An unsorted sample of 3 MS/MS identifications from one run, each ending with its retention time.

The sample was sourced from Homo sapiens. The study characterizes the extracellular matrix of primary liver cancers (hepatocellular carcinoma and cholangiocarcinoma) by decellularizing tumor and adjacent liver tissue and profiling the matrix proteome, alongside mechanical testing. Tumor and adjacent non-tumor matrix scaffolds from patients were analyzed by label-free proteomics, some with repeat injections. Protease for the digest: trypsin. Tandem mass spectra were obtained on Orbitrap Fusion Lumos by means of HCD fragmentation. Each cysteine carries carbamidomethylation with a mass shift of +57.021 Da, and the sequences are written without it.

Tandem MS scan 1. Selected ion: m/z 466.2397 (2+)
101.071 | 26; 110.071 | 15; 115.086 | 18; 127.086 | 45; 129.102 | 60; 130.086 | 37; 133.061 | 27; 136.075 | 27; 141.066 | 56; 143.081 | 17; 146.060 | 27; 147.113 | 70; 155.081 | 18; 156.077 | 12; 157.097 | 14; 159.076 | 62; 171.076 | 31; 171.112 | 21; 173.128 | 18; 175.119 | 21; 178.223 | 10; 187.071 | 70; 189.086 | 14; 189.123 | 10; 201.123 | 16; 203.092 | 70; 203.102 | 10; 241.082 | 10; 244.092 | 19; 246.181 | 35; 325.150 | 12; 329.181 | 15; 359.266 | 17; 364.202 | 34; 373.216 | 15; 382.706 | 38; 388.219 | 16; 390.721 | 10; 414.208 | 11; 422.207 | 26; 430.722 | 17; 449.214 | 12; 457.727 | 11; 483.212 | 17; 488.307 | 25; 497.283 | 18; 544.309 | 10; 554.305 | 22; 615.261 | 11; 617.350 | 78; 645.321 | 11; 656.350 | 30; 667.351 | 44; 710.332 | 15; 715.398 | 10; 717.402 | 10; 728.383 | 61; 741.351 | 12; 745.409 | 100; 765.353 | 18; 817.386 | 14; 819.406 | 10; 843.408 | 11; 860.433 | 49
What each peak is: 147.113 is y1 +K | 246.181 is y2 +V | 359.266 is y3 +L | 488.307 is y4 +E | 617.350 is y5 +E | 745.409 is y6 +Q | 860.433 is y7 +D | 430.722 is y7++ | 187.071 is b2 +AD | 129.102 is y1-H2O | 130.086 is y1-NH3 | 728.383 is y6-NH3 | 364.202 is y6-H2O++ | 843.408 is y7-NH3 | 422.207 is y7-NH3++ | 159.076 is a2 | 457.727 is parent-NH3++ | 244.092 is int DQ | 101.071 is immonium Q
Peptide: ADQEELVK [99%]
Elution time: 26.9 minutes

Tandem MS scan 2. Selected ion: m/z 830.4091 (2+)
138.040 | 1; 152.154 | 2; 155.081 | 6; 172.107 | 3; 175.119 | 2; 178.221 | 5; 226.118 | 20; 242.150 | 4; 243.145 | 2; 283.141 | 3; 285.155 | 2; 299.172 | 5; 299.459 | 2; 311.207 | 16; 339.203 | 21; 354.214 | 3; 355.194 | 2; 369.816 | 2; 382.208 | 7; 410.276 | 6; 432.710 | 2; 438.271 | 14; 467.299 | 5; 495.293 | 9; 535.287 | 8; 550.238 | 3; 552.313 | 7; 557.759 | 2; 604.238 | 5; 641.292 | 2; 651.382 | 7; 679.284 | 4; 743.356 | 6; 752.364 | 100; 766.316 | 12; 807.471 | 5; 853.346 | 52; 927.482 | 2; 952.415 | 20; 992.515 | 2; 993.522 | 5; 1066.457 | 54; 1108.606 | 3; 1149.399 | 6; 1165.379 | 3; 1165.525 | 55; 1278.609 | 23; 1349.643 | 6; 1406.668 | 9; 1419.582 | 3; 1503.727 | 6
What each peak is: 175.119 is y1 +R | 550.238 is y4 +CSQ | 679.284 is y5 +Q(deam) | 766.316 is y6 +S | 853.346 is y7 +S | 952.415 is y8 +V | 1066.457 is y9 +N | 1165.525 is y10 +V | 1278.609 is y11 +I | 1349.643 is y12 +A | 1406.668 is y13 +G | 1503.727 is y14 +P | 752.364 is y14++ | 382.208 is b5 | 495.293 is b6 +I | 807.471 is b9 +VNV | 743.356 is y14-H2O++ | 354.214 is a5 | 467.299 is a6 | 155.081 is int PG | 226.118 is int PGA | 242.150 is int GAI | 339.203 is int PGAI | 438.271 is int PGAIV | 552.313 is int PGAIVN
Peptide: GVPGAIVNVSSQ(deam)CSQR [95%]; alternatively GVPGAIVNVSSQCSQ(deam)R [5%]
Elution time: 53.2 minutes

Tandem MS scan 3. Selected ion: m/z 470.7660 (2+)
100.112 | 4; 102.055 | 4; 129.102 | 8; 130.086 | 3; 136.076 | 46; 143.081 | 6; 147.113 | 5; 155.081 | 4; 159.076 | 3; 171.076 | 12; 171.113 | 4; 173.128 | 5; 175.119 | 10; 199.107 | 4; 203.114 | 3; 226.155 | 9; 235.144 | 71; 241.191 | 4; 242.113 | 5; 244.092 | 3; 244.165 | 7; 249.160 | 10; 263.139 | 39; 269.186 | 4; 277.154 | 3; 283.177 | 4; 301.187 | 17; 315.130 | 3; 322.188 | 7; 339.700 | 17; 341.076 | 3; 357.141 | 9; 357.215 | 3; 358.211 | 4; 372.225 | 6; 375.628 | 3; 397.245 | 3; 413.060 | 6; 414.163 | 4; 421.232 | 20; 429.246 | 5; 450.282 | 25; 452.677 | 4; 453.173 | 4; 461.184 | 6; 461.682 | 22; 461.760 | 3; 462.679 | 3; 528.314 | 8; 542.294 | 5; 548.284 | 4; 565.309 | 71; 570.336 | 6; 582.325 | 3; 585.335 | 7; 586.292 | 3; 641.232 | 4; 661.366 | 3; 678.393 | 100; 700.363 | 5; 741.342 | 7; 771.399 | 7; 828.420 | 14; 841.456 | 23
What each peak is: 175.119 is y1 +R | 322.188 is y2 +F | 450.282 is y3 +K | 565.309 is y4 +N(deam) | 678.393 is y5 +L | 339.700 is y5++ | 841.456 is y6 +Y | 421.232 is y6++ | 263.139 is b2 +VY | 548.284 is y4-NH3 | 661.366 is y5-NH3 | 358.211 is b3-H2O | 235.144 is a2 | 461.760 is parent-H2O++ | 249.160 is int YL-CO | 277.154 is int YL | 357.215 is int LN(deam)K | 136.076 is immonium Y
Peptide: VYLN(deam)KFR [99%]
Elution time: 39.8 minutes